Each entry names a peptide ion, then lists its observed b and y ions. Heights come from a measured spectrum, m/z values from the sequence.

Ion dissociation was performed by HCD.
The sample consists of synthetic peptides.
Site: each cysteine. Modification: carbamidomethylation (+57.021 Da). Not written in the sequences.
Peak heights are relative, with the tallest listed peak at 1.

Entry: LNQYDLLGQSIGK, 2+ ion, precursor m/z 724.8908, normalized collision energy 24
147.1128[0.038] (y1);
204.1343[0.346] (y2);
228.1343[0.321] (b2);
317.2183[0.077] (y3);
356.1928[0.423] (b3);
404.2504[0.244] (y4);
519.2562[0.128] (b4);
532.3090[0.090] (y5);
589.3304[1.000] (y6);
611.3273[0.282] (y11^2);
634.2831[0.115] (b5);
668.3488[0.167] (y12^2);
702.4145[0.526] (y7);
747.3672[0.141] (b6);
815.4985[0.256] (y8);
860.4512[0.128] (b7);
917.4727[0.026] (b8);
930.5255[0.667] (y9);
1045.5312[0.064] (b9);
1093.5887[0.680] (y10);
1132.5634[0.038] (b10);
1221.6473[0.308] (y11);
1245.6473[0.026] (b11);
1335.6903[0.038] (y12)

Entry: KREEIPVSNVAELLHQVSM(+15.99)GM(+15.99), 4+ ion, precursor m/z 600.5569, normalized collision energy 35
166.0532[1.000] (y1);
223.0747[0.910] (y2);
272.1479[0.050] (b4^2);
285.2033[0.010] (b2);
328.6899[0.200] (b5^2);
370.1101[0.180] (y3);
377.2163[0.690] (b6^2);
414.2459[0.030] (b3);
426.7505[0.480] (b7^2);
457.1421[0.270] (y4);
470.2665[0.150] (b8^2);
524.2517[0.020] (y9^2);
527.2880[0.360] (b9^2);
543.2885[0.320] (b4);
556.2106[0.020] (y5);
572.6528[0.030] (b15^3);
576.8222[0.270] (b10^2);
612.3408[0.100] (b11^2);
615.3390[0.070] (b16^3);
624.2916[0.020] (y11^2);
648.3618[0.030] (b17^3);
656.3726[0.600] (b5);
676.8621[0.100] (b12^2);
677.3725[0.100] (b18^3);
684.2691[0.010] (y6);
726.3843[0.010] (b19^3);
733.4041[0.060] (b13^2);
789.9461[0.030] (b14^2);
821.3281[0.040] (y7);
852.4938[0.120] (b7);
858.4756[0.050] (b15^2);
922.5049[0.070] (b16^2);
934.4121[0.030] (y8);
939.5258[0.030] (b8);
972.0391[0.030] (b17^2);
1015.5551[0.020] (b18^2);
1047.4962[0.020] (y9);
1053.5687[0.070] (b9);
1176.5388[0.020] (y10);
1247.5759[0.020] (y11)

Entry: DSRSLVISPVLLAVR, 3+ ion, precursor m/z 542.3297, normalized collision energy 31
175.1190[0.130] (y1);
274.1874[0.090] (y2);
280.1454[0.010] (b5^2);
286.2000[0.030] (y5^2);
329.6796[0.060] (b6^2);
335.7342[0.010] (y6^2);
345.2245[0.420] (y3);
384.2605[1.000] (y7^2);
386.2216[0.050] (b7^2);
427.7766[0.210] (y8^2);
429.7376[0.170] (b8^2);
446.1994[0.020] (b4);
458.3085[0.690] (y4);
478.2640[0.140] (b9^2);
527.7982[0.040] (b10^2);
559.2834[0.220] (b5);
571.3926[0.950] (y5);
584.3402[0.020] (b11^2);
658.3519[0.800] (b6);
670.4610[0.280] (y6);
767.5138[0.730] (y7);
771.4359[0.400] (b7);
854.5458[0.260] (y8);
858.4680[0.360] (b8);
967.6299[0.040] (y9);
1054.5891[0.090] (b10);
1167.6732[0.020] (b11)

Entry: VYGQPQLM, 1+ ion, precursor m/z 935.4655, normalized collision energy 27
263.1424[0.080] (y2);
320.1605[0.020] (b3);
391.2010[0.020] (y3);
448.2191[0.080] (b4);
488.2537[1.000] (y4);
545.2719[0.020] (b5);
616.3123[0.010] (y5);
673.3338[0.080] (y6);
786.4145[0.110] (b7);
836.3971[0.010] (y7)

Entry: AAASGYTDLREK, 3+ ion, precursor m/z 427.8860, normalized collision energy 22
143.0815[0.270] (b2);
214.1186[0.040] (b3);
273.1739[0.030] (y4^2);
381.2112[0.010] (y6^2);
462.7429[0.030] (y7^2);
491.2536[0.150] (y8^2);
534.7697[0.380] (y9^2);
545.3406[0.020] (y4);
570.2882[1.000] (y10^2);
605.8068[0.220] (y11^2);
660.3675[0.020] (y5);
761.4152[0.030] (y6)

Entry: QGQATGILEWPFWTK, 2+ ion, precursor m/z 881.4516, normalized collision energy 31
147.1128[0.190] (y1);
186.0873[0.180] (b2);
248.1605[0.190] (y2);
314.1459[0.270] (b3);
434.2398[0.260] (y3);
486.2307[0.060] (b5);
581.3082[0.060] (y4);
678.3610[1.000] (y5);
864.4403[0.390] (y6);
993.4828[0.120] (y7);
1084.5422[0.040] (b10);
1106.5669[0.290] (y8);
1219.6510[0.050] (y9);
1276.6725[0.220] (y10);
1377.7201[0.140] (y11);
1448.7573[0.110] (y12);
1576.8158[0.040] (y13)

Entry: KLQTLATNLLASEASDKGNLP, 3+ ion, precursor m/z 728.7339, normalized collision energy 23
116.0706[0.732] (y1);
229.1547[0.089] (y2);
435.7558[0.018] (b8^2);
492.2979[0.161] (b9^2);
548.8398[0.161] (b10^2);
584.3585[0.143] (b11^2);
627.8745[0.036] (b12^2);
643.3409[0.054] (y6);
655.4138[0.036] (b6);
692.3958[0.036] (b13^2);
727.9143[0.036] (b14^2);
730.3730[0.107] (y7);
771.4303[0.018] (b15^2);
801.4101[0.125] (y8);
870.5043[0.107] (b8);
921.5020[0.089] (b18^2);
930.4527[0.054] (y9);
978.5234[0.893] (b19^2);
983.5884[0.143] (b9);
1017.4847[0.089] (y10);
1035.0656[1.000] (b20^2);
1088.5219[0.071] (y11);
1096.6725[0.089] (b10);
1167.7096[0.054] (b11)

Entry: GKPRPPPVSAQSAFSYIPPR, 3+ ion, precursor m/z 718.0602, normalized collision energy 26
175.1190[0.080] (y1);
186.1237[0.120] (b2);
272.1717[0.050] (y2);
365.7216[0.050] (b7^2);
369.2245[1.000] (y3);
415.2558[0.050] (b8^2);
439.2776[0.080] (b4);
458.7718[0.080] (b9^2);
482.3085[0.170] (y4);
494.2903[0.110] (b10^2);
558.3196[0.250] (b11^2);
601.8356[0.270] (b12^2);
618.8222[0.020] (y11^2);
637.3542[0.370] (b13^2);
645.3719[0.260] (y5);
710.8884[0.280] (b14^2);
732.4039[0.520] (y6);
754.4044[0.170] (b15^2);
829.5043[0.130] (b8);
835.9361[0.210] (b16^2);
857.4516[0.060] (y16^2);
879.4723[0.560] (y7);
892.4781[0.510] (b17^2);
916.5363[0.030] (b9);
950.5094[0.260] (y8);
984.0285[0.200] (y18^2);
987.5734[0.110] (b10);
1037.5415[0.380] (y9);
1115.6320[0.060] (b11);
1165.6000[0.080] (y10);
1236.6372[0.030] (y11);
1273.7012[0.030] (b13);
1323.6692[0.040] (y12)

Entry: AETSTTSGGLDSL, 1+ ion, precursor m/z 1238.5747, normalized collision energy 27
201.0870[0.070] (b2);
219.1339[0.050] (y2);
302.1347[0.190] (b3);
334.1609[0.110] (y3);
389.1667[0.110] (b4);
447.2449[0.060] (y4);
490.2144[0.160] (b5);
504.2664[0.090] (y5);
561.2878[0.350] (y6);
591.2620[0.240] (b6);
648.3199[1.000] (y7);
678.2941[0.210] (b7);
735.3156[0.150] (b8);
749.3676[0.750] (y8);
792.3370[0.450] (b9);
850.4153[0.330] (y9);
905.4211[0.460] (b10);
937.4473[0.180] (y10);
1020.4480[0.680] (b11);
1038.4950[0.210] (y11);
1107.4800[0.320] (b12)

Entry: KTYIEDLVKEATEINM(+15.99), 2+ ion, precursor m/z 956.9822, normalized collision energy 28
166.0532[0.245] (y1);
230.1499[0.094] (b2);
280.0962[1.000] (y2);
393.1802[0.245] (y3);
506.2973[0.132] (b4);
522.2228[0.076] (y4);
610.3321[0.019] (b10^2);
623.2705[0.076] (y5);
635.3399[0.132] (b5);
694.3076[0.057] (y6);
750.3668[0.189] (b6);
760.8958[0.189] (b13^2);
817.4378[0.245] (b14^2);
823.3502[0.057] (y7);
863.4509[0.189] (b7);
874.4593[0.358] (b15^2);
951.4452[0.264] (y8);
962.5193[0.490] (b8);
1050.5135[0.094] (y9);
1090.6143[0.094] (b9);
1163.5977[0.057] (y10);
1219.6569[0.076] (b10);
1278.6246[0.057] (y11);
1290.6940[0.113] (b11);
1391.7417[0.057] (b12);
1407.6672[0.057] (y12);
1520.7843[0.038] (b13)

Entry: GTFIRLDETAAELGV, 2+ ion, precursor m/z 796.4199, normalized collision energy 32
118.0863[0.090] (y1);
159.0764[0.020] (b2);
175.1077[0.270] (y2);
288.1918[0.260] (y3);
306.1448[0.020] (b3);
417.2344[0.030] (y4);
419.2289[0.020] (b4);
488.2715[0.020] (y5);
517.2693[0.120] (b9^2);
552.7878[0.240] (b10^2);
559.3086[0.010] (y6);
575.3300[0.090] (b5);
588.3064[0.170] (b11^2);
652.8277[0.060] (b12^2);
688.4141[0.040] (b6);
803.4410[0.130] (b7);
932.4836[0.180] (b8);
1033.5312[0.180] (b9);
1104.5684[0.360] (b10);
1173.6110[0.020] (y11);
1175.6055[0.410] (b11);
1304.6481[1.000] (b12);
1417.7322[0.060] (b13);
1474.7537[0.030] (b14)

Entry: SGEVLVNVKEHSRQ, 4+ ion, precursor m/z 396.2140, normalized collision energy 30
145.0608[0.320] (b2);
147.0764[0.190] (y1);
274.1034[0.390] (b3);
303.1775[0.130] (y2);
366.2001[0.050] (y9^3);
373.1718[0.200] (b4);
390.2096[0.200] (y3);
392.7067[0.330] (y6^2);
403.8948[0.060] (y10^3);
427.2262[0.060] (b12^3);
442.2408[0.270] (y7^2);
486.2558[0.070] (b5);
499.2623[0.930] (y8^2);
527.2685[0.310] (y4);
548.7965[1.000] (y9^2);
596.8196[0.060] (b11^2);
605.3386[0.630] (y10^2);
654.8727[0.250] (y11^2);
656.3110[0.520] (y5);
784.4060[0.450] (y6);
883.4744[0.070] (y7);
997.5174[0.090] (y8)

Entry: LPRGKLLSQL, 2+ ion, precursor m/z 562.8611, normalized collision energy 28
132.1019[0.330] (y1);
260.1605[0.230] (y2);
347.1925[0.280] (y3);
389.7685[0.080] (b7^2);
433.2845[0.110] (b8^2);
497.3138[0.730] (b9^2);
506.3191[0.950] (y9^2);
552.3616[0.120] (b5);
665.4457[0.240] (b6);
778.5298[1.000] (b7);
865.5618[0.450] (b8)

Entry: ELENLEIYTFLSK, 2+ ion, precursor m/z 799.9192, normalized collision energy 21
147.1128[0.050] (y1);
234.1448[0.270] (y2);
243.1339[0.250] (b2);
347.2289[0.160] (y3);
372.1765[0.150] (b3);
486.2195[0.160] (b4);
494.2973[0.190] (y4);
595.3450[0.300] (y5);
599.3035[0.370] (b5);
614.3346[0.040] (y10^2);
678.8559[0.140] (y11^2);
728.3461[0.150] (b6);
735.3979[0.030] (y12^2);
758.4083[0.780] (y6);
841.4302[0.100] (b7);
871.4924[0.630] (y7);
1000.5350[1.000] (y8);
1004.4935[0.040] (b8);
1105.5411[0.030] (b9);
1113.6190[0.220] (y9);
1227.6620[0.270] (y10);
1252.6096[0.020] (b10);
1356.7046[0.210] (y11);
1365.6936[0.030] (b11)